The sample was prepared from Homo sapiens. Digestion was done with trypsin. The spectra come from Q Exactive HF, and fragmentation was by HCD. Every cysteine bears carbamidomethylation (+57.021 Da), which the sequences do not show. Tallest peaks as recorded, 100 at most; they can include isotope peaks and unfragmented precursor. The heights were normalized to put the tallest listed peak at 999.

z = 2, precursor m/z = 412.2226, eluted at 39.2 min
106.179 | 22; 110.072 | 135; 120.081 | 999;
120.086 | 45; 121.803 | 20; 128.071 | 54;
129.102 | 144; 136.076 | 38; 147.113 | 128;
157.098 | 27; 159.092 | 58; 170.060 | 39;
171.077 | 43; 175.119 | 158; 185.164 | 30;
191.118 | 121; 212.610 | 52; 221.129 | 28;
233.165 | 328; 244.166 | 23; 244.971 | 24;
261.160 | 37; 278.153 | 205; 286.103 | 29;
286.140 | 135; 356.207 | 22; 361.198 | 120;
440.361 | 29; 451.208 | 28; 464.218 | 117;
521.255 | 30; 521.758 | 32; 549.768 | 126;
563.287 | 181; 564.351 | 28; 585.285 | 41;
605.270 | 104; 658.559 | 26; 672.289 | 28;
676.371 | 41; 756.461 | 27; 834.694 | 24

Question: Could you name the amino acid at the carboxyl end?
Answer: Lysine (K)

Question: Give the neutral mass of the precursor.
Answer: 822.431 Da; that is (m/z − 1.00728) times 2.

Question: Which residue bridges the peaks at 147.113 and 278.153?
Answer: A gap of 131.040 fits methionine (M), residue mass 131.040.

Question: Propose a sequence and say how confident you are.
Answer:
1. FIVGEMK: 98%

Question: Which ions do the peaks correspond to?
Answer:
147.113,y_1
278.153,y_2
464.218,y_4
563.287,y_5
676.371,y_6
261.160,b_2
129.102,y_1-18
233.165,a_2
157.098,internal-VG
286.140,internal-VGE
120.081,immonium F